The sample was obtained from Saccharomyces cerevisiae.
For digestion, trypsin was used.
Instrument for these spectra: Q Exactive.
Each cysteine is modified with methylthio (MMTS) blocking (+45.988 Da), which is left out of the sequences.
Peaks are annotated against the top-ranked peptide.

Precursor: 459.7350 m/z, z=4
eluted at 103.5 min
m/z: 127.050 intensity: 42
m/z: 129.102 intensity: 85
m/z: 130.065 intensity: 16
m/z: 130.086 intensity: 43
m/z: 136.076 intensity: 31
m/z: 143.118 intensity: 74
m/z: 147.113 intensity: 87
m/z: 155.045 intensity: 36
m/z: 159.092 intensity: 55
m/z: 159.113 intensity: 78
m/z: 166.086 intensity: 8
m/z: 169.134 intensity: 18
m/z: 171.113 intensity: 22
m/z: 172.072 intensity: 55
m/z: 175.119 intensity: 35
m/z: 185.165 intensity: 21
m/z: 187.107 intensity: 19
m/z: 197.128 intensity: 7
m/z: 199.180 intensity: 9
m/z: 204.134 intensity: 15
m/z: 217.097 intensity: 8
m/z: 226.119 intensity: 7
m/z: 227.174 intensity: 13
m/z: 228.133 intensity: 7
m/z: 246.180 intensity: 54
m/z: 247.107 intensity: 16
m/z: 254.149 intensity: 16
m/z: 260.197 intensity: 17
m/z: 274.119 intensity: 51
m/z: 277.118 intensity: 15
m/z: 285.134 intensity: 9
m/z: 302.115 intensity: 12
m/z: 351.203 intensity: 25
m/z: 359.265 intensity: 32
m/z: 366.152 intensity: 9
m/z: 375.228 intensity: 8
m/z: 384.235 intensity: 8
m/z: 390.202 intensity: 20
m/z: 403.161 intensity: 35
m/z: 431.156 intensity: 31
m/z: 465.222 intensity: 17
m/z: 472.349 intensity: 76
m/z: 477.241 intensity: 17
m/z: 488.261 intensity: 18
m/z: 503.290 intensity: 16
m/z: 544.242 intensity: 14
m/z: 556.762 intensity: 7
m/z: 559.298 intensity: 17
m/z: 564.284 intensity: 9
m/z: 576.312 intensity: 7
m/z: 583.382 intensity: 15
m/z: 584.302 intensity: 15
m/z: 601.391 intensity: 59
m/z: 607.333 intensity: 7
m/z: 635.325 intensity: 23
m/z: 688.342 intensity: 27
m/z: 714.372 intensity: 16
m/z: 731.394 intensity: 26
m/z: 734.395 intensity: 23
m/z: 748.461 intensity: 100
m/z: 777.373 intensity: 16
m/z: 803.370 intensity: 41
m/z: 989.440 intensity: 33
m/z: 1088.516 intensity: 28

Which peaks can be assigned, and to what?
{"y(1)+ +K": 147.113, "y(2)+ +G": 204.134, "y(3)+ +F": 351.203, "y(4)+ +H": 488.261, "y(5)+ +A": 559.298, "y(5)+++": 187.107, "y(6)+ +E": 688.342, "y(7)+ +D": 803.370, "y(8)+ +W": 989.440, "y(9)+ +V": 1088.516, "b(2)+ +IG": 171.113, "y(1)-H2O+": 129.102, "y(1)-NH3+": 130.086, "a(2)+": 143.118, "internal NNH": 366.152, "internal WDE": 431.156, "internal NNHV": 465.222, "imm W": 159.092}

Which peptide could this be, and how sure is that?
- IGINNHVVWDEAHFGK, very high, 99%

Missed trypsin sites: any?
Zero.

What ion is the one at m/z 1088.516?
m/z 1088.516 is y(9)+: the last 9 residues (VWDEAHFGK), charge 1+.